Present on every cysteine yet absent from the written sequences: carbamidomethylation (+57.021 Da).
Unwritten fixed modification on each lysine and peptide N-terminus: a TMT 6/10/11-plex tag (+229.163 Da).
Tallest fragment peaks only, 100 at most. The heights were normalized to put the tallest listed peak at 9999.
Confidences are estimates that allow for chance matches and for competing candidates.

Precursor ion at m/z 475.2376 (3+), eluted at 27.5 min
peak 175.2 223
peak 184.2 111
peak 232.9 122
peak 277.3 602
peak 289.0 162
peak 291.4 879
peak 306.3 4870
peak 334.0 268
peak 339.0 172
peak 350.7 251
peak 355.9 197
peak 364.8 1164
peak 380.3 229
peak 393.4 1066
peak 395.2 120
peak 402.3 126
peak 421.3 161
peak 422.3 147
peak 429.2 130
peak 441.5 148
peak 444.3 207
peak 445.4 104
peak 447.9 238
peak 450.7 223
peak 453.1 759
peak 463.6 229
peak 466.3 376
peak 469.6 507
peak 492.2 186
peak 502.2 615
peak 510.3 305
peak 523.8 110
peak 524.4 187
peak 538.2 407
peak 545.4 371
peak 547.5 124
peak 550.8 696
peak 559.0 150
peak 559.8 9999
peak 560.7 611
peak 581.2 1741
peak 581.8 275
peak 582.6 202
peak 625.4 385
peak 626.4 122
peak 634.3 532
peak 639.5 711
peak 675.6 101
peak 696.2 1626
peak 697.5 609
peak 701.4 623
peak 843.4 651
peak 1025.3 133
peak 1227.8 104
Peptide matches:
1. VDHFGFADMR 99%
PTMs: only the fixed ones; Molecular formula: C61[13C]4H95N16[15N]O17S; Calculated mass: 1422.6917 Da; Precursor error: -0.5 ppm; Intensity explained: 72%; Bonds covered: 7 of 9; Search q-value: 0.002; Organism: Mus musculus; Measured neutral mass: 1422.691 Da
Ions assigned: 175.2 is y1; 291.4 is b3²⁺; 306.3 is y2; 364.8 is b4²⁺; 393.4 is b5²⁺; 444.3 is b2; 469.6 is precursor-H2O³⁺; 502.2 is b7²⁺; 550.8 is b8-H2O²⁺; 559.8 is b8²⁺; 581.2 is b3; 625.4 is b9²⁺; 639.5 is y5; 696.2 is y6; 843.4 is y7

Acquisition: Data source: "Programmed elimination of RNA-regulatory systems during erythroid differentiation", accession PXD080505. The study's record names Homo sapiens and Mus musculus. The sample: material: sorted blood reticulocytes; method: TMT multiplexed, SPS-MS3 with FAIMS; fraction: BPRP fraction 07. The digest was prepared with trypsin. Tandem mass spectra were obtained by CID. MS2 resolution: low (0.5 m/z tolerance).